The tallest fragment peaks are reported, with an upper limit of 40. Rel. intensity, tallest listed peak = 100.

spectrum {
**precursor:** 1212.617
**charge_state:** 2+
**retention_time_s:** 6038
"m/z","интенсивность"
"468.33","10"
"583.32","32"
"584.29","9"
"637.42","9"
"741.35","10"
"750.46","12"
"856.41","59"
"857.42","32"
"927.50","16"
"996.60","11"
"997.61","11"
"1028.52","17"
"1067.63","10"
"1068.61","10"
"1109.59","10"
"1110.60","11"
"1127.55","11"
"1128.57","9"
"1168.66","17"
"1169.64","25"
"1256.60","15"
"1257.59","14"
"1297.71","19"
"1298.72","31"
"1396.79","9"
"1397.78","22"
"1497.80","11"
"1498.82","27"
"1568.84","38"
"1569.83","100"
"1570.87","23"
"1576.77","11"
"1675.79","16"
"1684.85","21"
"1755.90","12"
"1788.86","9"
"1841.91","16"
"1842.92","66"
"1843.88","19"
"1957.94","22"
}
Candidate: [TMTpro]-YDSADATVETAFVLGELYR, 99%
Theoretical neutral mass: 2423.2181 Da
Intensity explained: 48%
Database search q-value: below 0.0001
Measured neutral mass: 2423.219 Da
Peak assignments: 637.42 [y(5)], 750.46 [y(6) +L], 996.60 [y(8) +FV], 1067.63 [y(9) +A], 1168.66 [y(10) +T], 1297.71 [y(11) +E], 1396.79 [y(12) +V], 1497.80 [y(13) +T], 1568.84 [y(14) +A], 1841.91 [y(17) +SAD], 468.33 [b(1) +[TMTpro]-Y], 583.32 [b(2) +D], 741.35 [b(4) +SA], 856.41 [b(5) +D], 927.50 [b(6) +A], 1028.52 [b(7) +T], 1127.55 [b(8) +V], 1256.60 [b(9) +E], 1109.59 [b(8)-H2O], 584.29 [b(2) iso1], 857.42 [b(5) iso1], 1128.57 [b(8) iso1], 1257.59 [b(9) iso1]

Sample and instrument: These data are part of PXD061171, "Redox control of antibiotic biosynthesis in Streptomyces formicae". The sample is from Streptomyces formicae. Recorded for this sample: material: whole-cell biomass; medium: SFM agar; time: 5 days growth. Proteins were subjected to digestion with trypsin. The fragmentation method was CID, and the measurements were made on Orbitrap Eclipse. Low-resolution MS/MS; allow 0.5 m/z on fragment masses.